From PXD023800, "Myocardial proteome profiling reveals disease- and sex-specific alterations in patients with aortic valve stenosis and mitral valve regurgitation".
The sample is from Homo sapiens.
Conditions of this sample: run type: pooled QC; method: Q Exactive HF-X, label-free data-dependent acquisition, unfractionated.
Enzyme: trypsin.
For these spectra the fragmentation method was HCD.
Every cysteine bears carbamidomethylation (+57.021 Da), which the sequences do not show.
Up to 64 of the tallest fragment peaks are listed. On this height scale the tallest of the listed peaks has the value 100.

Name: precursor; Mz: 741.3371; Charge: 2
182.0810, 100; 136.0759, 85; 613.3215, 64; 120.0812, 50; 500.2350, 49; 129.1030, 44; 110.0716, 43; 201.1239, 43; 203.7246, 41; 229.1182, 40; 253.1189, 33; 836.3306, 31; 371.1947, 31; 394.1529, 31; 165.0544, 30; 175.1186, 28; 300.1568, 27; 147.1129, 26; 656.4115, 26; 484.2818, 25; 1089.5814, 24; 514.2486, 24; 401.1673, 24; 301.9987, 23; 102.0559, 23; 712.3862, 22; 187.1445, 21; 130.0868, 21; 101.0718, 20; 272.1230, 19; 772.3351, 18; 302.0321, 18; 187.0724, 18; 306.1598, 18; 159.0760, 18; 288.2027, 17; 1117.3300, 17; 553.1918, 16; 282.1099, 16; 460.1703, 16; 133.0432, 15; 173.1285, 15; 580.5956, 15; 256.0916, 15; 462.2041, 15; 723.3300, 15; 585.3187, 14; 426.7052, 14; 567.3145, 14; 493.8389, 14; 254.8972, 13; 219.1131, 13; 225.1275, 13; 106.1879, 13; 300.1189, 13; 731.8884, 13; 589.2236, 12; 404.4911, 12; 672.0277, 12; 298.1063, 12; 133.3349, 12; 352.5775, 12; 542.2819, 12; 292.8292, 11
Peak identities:
ion	m/z
y1	182.0810
y2	253.1189
b2	229.1182
b3	300.1568
b4	371.1947
b5	500.2350
b6	613.3215
b7	712.3862
a2	201.1239
internal EAA	272.1230
internal EAAE	401.1673
imm. E	102.0559
imm. Y	136.0759
Putative IDs:
  VEAAEIVEGEDSAY (99%)
Modifications: none
Calculated monoisotopic mass: 1480.6569 Da
Precursor error: +1.8 ppm
Explained intensity: 36%
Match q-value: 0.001
From protein: Filamin-C (FLNC, Q14315)
Measured neutral mass: 1480.660 Da